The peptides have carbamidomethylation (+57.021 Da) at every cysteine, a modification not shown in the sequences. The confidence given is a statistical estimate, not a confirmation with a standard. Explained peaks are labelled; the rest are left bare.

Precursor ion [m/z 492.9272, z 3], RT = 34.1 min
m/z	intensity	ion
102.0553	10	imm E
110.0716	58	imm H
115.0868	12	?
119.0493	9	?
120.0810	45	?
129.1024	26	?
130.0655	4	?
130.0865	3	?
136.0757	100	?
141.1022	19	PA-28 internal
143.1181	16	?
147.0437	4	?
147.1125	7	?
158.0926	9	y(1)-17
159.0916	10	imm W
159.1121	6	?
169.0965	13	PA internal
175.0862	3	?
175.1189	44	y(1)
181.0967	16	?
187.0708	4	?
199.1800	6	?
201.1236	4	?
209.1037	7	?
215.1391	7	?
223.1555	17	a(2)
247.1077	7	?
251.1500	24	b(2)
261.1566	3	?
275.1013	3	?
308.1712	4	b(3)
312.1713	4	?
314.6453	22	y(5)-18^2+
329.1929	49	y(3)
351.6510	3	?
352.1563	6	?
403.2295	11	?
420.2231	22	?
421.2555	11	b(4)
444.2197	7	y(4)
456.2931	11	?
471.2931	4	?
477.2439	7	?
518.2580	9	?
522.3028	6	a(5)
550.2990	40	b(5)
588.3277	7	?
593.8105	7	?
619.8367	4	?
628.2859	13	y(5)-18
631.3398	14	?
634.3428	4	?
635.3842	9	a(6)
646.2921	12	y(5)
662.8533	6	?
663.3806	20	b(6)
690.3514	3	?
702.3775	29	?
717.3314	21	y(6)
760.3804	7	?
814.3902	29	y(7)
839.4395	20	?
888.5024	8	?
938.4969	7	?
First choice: HLGLEIPAW[+15.9949]DGPR
Match confidence: highly likely
Intensity explained: 48%
From protein: NAD-dependent protein deacylase sirtuin-6 (SIRT6, Q8N6T7)
Position in protein: 268-280
Precursor neutral mass: 1475.760 Da

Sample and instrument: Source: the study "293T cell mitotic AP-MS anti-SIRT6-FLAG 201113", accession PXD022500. The sample was obtained from Homo sapiens. Sample details: strain: HEK293T; material: cells; treatment: paclitaxel (mitotic arrest); time: mitosis; medium: DMEM with 10% fetal bovine serum; extract: anti-FLAG immunoprecipitation, in-gel digest. The peptides result from digestion with trypsin. Recorded with HCD fragmentation (instrument: Q Exactive HF).